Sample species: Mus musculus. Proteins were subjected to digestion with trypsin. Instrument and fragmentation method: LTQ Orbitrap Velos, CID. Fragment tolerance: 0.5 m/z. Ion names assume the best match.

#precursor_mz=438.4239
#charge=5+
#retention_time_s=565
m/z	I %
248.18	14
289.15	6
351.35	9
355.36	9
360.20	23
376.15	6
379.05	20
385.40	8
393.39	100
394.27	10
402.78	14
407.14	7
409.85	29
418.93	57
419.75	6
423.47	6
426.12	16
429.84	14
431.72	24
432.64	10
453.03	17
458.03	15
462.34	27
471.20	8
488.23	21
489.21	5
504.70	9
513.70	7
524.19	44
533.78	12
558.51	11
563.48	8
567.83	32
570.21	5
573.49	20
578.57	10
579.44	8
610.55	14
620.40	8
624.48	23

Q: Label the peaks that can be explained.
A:
| m/z | ion |
|---|---|
| 289.15 | y2 |
| 360.20 | y3 |
| 409.85 | b5++ |
| 488.23 | y4 |
| 489.21 | y4 13C |
| 524.19 | b12+++ |
| 563.48 | y10++ |
| 567.83 | b8++ or b13+++ |
| 620.40 | y11++ |
| 624.48 | b9++ |

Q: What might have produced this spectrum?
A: [TMT6plex]-HLNSHMNALHQGMQANR [secure, 98%]